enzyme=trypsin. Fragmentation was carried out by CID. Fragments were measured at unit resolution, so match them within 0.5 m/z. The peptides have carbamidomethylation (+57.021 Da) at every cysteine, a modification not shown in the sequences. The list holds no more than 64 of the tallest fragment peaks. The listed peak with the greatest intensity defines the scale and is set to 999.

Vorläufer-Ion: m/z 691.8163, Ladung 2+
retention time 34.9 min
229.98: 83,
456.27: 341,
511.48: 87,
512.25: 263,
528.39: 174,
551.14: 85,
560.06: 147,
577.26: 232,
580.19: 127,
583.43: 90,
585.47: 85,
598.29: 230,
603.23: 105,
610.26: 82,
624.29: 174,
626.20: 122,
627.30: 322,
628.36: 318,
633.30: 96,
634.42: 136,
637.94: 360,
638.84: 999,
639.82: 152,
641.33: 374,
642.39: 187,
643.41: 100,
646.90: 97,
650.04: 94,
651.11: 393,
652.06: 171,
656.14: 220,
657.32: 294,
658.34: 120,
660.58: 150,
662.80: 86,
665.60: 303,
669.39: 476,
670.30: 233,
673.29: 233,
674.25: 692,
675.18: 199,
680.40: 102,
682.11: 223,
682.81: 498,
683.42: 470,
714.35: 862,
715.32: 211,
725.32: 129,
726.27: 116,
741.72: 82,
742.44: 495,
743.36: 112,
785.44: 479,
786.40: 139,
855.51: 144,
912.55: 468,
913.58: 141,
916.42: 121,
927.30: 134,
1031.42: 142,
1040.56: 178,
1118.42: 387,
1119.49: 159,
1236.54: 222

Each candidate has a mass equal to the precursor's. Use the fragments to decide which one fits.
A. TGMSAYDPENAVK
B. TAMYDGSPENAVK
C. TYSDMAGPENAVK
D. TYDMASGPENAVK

Candidate C. Matched ions (b and y): 5 for A, 7 for B, 12 for C and 9 for D.

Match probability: 0.99
Peak assignments: y7 (714.35); parent-H2O++ (682.81); y8 (785.44); b6 (669.39); y11 (1118.42); y12++ (641.33); y6 (657.32); b6 isotope (670.30); b5 (598.29); b12 (1236.54); y7 isotope (715.32); y11++ or y5 (560.06); y10 (1031.42); y8 isotope (786.40); b5-H2O (580.19); y9 (916.42); y6 isotope (658.34)